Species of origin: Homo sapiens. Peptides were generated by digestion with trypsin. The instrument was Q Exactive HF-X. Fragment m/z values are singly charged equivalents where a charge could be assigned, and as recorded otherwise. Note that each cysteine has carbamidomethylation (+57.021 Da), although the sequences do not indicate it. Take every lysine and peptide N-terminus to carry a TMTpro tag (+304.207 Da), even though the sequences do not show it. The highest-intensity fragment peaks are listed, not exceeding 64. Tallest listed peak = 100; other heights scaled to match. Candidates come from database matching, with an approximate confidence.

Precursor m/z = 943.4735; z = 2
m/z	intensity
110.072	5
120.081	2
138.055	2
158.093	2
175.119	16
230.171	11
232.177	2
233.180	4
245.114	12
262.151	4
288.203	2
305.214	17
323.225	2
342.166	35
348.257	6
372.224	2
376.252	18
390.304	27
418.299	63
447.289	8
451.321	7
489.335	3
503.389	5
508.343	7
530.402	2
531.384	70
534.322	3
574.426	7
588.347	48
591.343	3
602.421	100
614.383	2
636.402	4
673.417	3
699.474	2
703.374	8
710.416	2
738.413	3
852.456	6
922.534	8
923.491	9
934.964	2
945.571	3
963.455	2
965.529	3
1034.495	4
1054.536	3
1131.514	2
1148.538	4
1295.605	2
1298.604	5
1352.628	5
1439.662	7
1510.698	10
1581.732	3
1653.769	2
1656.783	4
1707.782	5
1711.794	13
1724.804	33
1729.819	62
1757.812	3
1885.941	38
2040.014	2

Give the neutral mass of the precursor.
1884.932 Da, the result of (m/z minus 1.00728) times 2.

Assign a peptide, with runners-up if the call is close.
AASGFNAMEDAQTLR
P(correct): 99%
Other candidates: none in contention

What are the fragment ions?
175.119 y1 | 288.203 y2 | 588.347 y5 | 703.374 y6 | 963.455 y8 | 1034.495 y9 | 1148.538 y10 | 1295.605 y11 | 1352.628 y12 | 1439.662 y13 | 1510.698 y14 | 376.252 b1 | 447.289 b2 | 534.322 b3 | 591.343 b4 | 738.413 b5 | 852.456 b6 | 923.491 b7 | 1054.536 b8 | 1298.604 b10 | 158.093 y1-17 | 372.224 y3-17 | 1131.514 y10-17 | 1581.732 b13-17 | 348.257 a1 | 710.416 a5 | 934.964 precursor-17^2 | 1885.941 precursor | 120.081 imm F | 305.214 whole tag

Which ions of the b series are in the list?
b1, b2, b3, b4, b5, b6, b7, b8 and b10.

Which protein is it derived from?
Annexin A4 (ANXA4, P09525), residues 10 to 24.

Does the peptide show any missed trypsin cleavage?
No site was missed.

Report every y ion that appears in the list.
y1, y2, y5, y6, y8, y9, y10, y11, y12, y13 and y14.